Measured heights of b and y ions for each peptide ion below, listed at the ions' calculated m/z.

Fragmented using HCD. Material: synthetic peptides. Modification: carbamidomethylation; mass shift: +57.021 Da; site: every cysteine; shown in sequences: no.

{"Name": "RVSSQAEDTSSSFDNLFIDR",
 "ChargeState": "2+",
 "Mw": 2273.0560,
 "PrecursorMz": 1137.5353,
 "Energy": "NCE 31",
 "MZ": [175.119, 873.406, 777.425, 1401.664, 1497.645, 758.379, 974.454, 550.298, 1516.691, 862.890, 1148.518, 430.241, 558.299, 403.230, 256.177],
 "intensity": [1.000, 0.903, 0.870, 0.467, 0.427, 0.140, 0.077, 0.063, 0.062, 0.062, 0.062, 0.057, 0.057, 0.045, 0.036],
 "ann": ["y1", "b8", "y6", "y12", "b14", "b7", "b9", "y4", "y13", "b16++", "b11", "b4", "b5", "y3", "b2"]}

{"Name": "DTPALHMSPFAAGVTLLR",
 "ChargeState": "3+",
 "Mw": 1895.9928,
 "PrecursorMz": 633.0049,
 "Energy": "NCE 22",
 "MZ": [658.425, 840.966, 584.776, 502.335, 729.462, 620.295, 648.806, 217.082, 800.499, 601.403, 522.814, 549.258, 853.387, 1097.508, 401.287, 365.235, 1168.546, 698.340, 400.753, 475.724, 756.921, 748.864, 288.203, 175.119, 1296.604],
 "intensity": [1.000, 0.595, 0.560, 0.521, 0.435, 0.379, 0.337, 0.216, 0.208, 0.204, 0.199, 0.190, 0.148, 0.142, 0.131, 0.118, 0.112, 0.111, 0.081, 0.060, 0.046, 0.044, 0.043, 0.041, 0.038],
 "ann": ["y6", "y16++", "b11++", "y4", "y7", "b12++", "b13++", "b2", "y8", "y5", "y10++", "b10++", "b8", "b10", "y3", "y7++", "b11", "b14++", "y8++", "b9++", "y14++", "b15++", "y2", "y1", "b13"]}

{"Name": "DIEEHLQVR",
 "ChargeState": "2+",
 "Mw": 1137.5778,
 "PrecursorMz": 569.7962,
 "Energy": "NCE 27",
 "MZ": [455.741, 652.389, 229.118, 512.283, 515.330, 910.474, 402.246, 781.432, 326.698, 391.219, 358.161, 175.119, 624.262, 274.187, 737.346, 487.203, 865.405, 964.473, 433.206, 482.740],
 "intensity": [1.000, 0.561, 0.547, 0.545, 0.531, 0.494, 0.383, 0.363, 0.341, 0.311, 0.267, 0.219, 0.206, 0.149, 0.109, 0.073, 0.069, 0.064, 0.005, 0.002],
 "ann": ["y7++", "y5", "b2", "y8++", "y4", "y7", "y3", "y6", "y5++", "y6++", "b3", "y1", "b5", "y2", "b6", "b4", "b7", "b8", "b7++", "b8++"]}

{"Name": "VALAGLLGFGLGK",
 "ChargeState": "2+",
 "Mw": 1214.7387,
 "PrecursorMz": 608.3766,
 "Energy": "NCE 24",
 "MZ": [861.519, 578.330, 932.556, 284.197, 691.414, 171.113, 1045.641, 523.324, 204.134, 355.234, 525.340, 638.424, 804.498, 1116.678, 412.255, 317.218, 374.240, 1012.619, 147.113, 521.308],
 "intensity": [1.000, 0.762, 0.731, 0.660, 0.549, 0.445, 0.427, 0.315, 0.314, 0.302, 0.243, 0.226, 0.162, 0.115, 0.111, 0.109, 0.096, 0.092, 0.089, 0.081],
 "ann": ["y9", "y6", "y10", "b3", "y7", "b2", "y11", "y11++", "y2", "b4", "b6", "b7", "y8", "y12", "b5", "y3", "y4", "b11", "y1", "y5"]}

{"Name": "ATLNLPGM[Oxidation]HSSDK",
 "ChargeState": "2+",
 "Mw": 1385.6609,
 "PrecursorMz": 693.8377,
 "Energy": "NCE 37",
 "MZ": [874.372, 400.219, 173.092, 573.263, 437.690, 777.320, 436.204, 513.303, 987.456, 147.113, 1101.499, 349.172, 286.176, 1038.504, 262.140, 720.298, 494.232, 1214.583],
 "intensity": [1.000, 0.284, 0.274, 0.233, 0.176, 0.143, 0.142, 0.142, 0.128, 0.109, 0.095, 0.067, 0.066, 0.054, 0.025, 0.025, 0.017, 0.017],
 "ann": ["y8", "b4", "b2", "y5", "y8++", "y7", "y4", "b5", "y9", "y1", "y10", "y3", "b3", "b10", "y2", "y6", "y9++", "y11"]}

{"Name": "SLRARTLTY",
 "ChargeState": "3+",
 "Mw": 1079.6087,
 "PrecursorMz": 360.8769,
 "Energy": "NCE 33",
 "MZ": [182.081, 343.209, 428.262, 292.685, 399.751, 450.275, 201.123, 357.224, 283.129, 798.494, 685.410],
 "intensity": [1.000, 0.813, 0.474, 0.454, 0.370, 0.259, 0.134, 0.075, 0.075, 0.039, 0.031],
 "ann": ["y1", "b6++", "b4", "b5++", "b7++", "b8++", "b2", "b3", "y2", "b7", "b6"]}